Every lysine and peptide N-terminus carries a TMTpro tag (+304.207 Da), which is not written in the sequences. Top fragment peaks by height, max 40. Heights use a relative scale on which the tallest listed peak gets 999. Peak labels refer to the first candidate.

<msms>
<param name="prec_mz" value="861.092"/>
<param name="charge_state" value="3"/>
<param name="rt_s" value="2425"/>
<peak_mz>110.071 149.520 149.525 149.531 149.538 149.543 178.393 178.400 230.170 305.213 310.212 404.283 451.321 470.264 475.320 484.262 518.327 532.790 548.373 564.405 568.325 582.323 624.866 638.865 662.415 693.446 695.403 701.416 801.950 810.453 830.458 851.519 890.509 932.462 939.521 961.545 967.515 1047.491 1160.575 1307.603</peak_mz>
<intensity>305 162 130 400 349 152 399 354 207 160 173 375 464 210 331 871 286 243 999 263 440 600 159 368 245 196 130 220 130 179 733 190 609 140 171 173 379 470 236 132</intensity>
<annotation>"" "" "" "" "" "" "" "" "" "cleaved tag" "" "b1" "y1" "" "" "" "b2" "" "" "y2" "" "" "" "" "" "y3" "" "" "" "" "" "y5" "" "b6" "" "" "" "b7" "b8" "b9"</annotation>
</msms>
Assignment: VNPSDDDIM(+15.99)MYESAELK
Match confidence: 80%
Not ruled out: VNPSDDDIMM(+15.99)YESAELK (confidence 15%)
The peaks do not settle the modification site.
Source protein: Spindle pole body component SPC42 (SPC42, P36094)
Species: Saccharomyces cerevisiae
Neutral mass: 2580.254 Da

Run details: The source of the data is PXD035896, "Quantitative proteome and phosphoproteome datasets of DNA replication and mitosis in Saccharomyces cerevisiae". Sample source (organism): Saccharomyces cerevisiae. Cells harvested by centrifugation, rinsed with 20% TCA, digested, TMT-labelled and multiplexed; proteome and phosphopeptide-enriched fractions analysed on Orbitrap Fusion Lumos and Orbitrap Eclipse. Conditions of this sample: strain: W303; material: cells; genotype: wild type; medium: YEPD (yeast extract, peptone, glucose); method: TMT isobaric labelling. Protein digestion was performed with trypsin. The fragments were produced by HCD.